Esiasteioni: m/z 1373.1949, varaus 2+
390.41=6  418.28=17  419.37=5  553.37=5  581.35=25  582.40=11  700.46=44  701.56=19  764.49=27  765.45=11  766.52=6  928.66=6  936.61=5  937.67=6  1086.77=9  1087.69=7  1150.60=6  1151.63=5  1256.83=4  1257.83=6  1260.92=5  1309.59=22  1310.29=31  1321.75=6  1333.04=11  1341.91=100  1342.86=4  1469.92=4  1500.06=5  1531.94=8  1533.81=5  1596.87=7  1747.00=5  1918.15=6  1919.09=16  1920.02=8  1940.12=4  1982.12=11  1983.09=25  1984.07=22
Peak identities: 764.49 = y7; 581.35 = b2; 418.28 = b1; 765.45 = y7 isotope; 582.40 = b2 isotope; 1982.12 = b15; 1531.94 = y15-H2O; 1150.60 = y11; 390.41 = a1; 553.37 = a2; 936.61 = b5; 1151.63 = y11 isotope; 419.37 = b1 isotope
Interpretation: [+304.2054]-IYPEEM[+15.9949]IQTGISAIDGM[+15.9949]NSIAR
Conf.: tentative, 60%
Neutral mass: 2744.375 Da

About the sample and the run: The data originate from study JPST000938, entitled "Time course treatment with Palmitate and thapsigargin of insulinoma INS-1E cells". Species of origin: Rattus rattus. Sample conditions: material: INS-1E insulinoma cells; strain: INS-1E. The protease used was trypsin. Precursors were fragmented using CID; instrument: LTQ Orbitrap Velos. Expect fragment mass errors of up to 0.5 m/z.